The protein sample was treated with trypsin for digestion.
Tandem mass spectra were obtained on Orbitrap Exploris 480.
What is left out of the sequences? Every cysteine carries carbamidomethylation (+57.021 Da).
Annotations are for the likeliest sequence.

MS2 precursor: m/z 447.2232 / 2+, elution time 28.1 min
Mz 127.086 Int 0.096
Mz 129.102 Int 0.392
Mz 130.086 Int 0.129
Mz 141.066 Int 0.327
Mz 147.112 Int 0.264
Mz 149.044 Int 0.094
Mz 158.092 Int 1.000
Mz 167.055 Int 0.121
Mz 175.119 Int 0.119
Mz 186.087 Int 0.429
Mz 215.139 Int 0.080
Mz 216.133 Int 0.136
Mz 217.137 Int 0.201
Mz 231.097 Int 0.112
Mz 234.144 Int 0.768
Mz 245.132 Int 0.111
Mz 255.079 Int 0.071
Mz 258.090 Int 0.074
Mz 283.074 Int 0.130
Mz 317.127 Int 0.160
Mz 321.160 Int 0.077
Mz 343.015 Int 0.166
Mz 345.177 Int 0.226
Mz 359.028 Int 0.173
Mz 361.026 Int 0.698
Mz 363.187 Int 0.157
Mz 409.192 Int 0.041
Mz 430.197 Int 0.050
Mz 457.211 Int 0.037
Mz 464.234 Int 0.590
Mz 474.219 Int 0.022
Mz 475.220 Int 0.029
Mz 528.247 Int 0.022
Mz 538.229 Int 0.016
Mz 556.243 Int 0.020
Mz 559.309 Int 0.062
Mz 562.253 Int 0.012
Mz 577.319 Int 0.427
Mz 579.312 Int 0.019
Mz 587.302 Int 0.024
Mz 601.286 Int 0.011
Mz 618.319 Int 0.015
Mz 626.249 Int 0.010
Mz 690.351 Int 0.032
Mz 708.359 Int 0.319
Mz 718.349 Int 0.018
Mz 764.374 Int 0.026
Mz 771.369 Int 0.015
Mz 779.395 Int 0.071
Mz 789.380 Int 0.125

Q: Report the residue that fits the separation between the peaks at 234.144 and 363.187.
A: With a residue mass of 129.043, glutamate (E) matches the gap of 129.043.

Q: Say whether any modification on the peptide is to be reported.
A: No modifications to list.

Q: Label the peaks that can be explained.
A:
158.092,a2
234.144,y2
464.234,y4
186.087,b2
577.319,y5
129.102,y1-H2O
708.359,y6
147.112,y1
345.177,y3-H2O
217.137,int. MI-CO
317.127,b3
363.187,y3
216.133,y2-H2O
130.086,y1-NH3
231.097,int. TE
245.132,int. MI
215.139,int. IT
779.395,y7
559.309,y5-H2O
690.351,y6-H2O
475.220,int. MITE

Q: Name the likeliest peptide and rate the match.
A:
1. NAMITESK 99%

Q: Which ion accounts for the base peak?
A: mz=158.092; ion=a2; description=the first 2 residues (NA), charge 1+, minus CO

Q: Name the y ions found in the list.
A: y1, y2, y3, y4, y5, y6 and y7.

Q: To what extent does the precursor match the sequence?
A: -0.6 ppm, based on a calculated m/z of 447.2235.